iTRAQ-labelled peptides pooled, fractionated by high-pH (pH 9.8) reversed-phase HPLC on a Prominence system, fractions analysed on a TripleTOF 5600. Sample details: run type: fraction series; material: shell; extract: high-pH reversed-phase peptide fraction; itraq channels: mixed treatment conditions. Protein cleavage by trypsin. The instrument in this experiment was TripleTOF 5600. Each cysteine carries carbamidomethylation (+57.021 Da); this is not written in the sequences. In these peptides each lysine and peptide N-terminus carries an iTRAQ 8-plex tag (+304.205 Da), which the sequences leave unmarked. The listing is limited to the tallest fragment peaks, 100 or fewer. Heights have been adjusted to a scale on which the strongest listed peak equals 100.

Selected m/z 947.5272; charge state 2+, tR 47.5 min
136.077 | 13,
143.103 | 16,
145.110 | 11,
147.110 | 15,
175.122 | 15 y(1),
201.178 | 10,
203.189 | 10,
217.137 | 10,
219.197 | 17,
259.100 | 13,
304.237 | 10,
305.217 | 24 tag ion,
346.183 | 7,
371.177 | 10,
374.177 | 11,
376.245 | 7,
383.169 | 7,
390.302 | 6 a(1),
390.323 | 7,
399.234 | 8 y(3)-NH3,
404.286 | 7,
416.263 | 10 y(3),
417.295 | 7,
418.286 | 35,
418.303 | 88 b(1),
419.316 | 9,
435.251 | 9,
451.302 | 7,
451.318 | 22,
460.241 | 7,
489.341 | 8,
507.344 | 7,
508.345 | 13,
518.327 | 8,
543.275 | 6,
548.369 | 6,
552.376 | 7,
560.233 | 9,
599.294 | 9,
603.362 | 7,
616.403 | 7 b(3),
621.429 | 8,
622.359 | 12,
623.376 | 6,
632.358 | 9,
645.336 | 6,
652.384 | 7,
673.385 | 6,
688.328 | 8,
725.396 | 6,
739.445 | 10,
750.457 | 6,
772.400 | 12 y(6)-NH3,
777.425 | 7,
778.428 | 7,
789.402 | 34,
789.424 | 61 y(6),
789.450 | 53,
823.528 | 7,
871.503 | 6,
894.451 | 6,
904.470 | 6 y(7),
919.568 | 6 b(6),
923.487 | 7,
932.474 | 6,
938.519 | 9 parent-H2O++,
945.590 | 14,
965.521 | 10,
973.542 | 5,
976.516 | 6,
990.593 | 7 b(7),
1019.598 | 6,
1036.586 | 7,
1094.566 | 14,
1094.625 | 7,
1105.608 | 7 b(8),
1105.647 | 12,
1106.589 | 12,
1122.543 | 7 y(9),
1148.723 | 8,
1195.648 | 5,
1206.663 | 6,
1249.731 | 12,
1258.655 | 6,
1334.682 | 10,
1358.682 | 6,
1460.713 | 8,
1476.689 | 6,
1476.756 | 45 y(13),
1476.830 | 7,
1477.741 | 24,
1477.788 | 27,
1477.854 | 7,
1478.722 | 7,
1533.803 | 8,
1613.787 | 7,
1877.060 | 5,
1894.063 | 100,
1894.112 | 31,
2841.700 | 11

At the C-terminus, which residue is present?
It is arginine (R).

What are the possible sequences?
LPTGVFADPFELQR, 0.99